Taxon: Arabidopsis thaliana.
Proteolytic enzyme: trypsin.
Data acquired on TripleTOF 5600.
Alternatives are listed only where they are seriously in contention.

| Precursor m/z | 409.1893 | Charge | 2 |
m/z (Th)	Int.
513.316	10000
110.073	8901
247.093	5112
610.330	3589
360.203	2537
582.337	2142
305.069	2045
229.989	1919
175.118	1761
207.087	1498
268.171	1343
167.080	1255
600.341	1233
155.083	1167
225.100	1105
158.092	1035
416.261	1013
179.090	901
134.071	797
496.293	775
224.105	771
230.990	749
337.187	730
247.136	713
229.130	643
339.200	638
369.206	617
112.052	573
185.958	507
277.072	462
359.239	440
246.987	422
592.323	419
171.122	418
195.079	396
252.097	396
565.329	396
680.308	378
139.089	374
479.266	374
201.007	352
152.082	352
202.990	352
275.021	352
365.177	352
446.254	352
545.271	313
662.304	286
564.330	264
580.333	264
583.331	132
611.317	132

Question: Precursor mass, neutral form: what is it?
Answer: (m/z − 1.00728) × 2 = 816.364 Da.

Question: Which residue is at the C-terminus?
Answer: That is arginine (R).

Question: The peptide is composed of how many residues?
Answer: Peptide length = 7 residues.

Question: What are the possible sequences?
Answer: HS[Phospho]PGLAR, probability 0.99

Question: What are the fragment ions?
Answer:
- imm H, 110.073
- int PG, 155.083
- y1-NH3, 158.092
- y1, 175.118
- b2-H3PO4, 207.087
- y2-NH3, 229.130
- a2, 277.072
- b2, 305.069
- int PGLA, 339.200
- y3, 359.239
- prec-H3PO4 2+, 360.203
- y4, 416.261
- y5-NH3, 496.293
- y5, 513.316
- y6-H3PO4, 582.337
- y6-H2O, 662.304
- y6, 680.308

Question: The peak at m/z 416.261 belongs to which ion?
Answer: Peak m/z 416.261 -> y4: the last 4 residues (GLAR), charge 1+.

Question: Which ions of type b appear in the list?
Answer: b2.

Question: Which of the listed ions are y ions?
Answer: y1, y3, y4, y5 and y6.

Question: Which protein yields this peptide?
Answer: RNA-binding KH domain-containing protein PEPPER (PEP, Q9SZH4), residues 326 to 332; it is shared, with other genes numbering 3.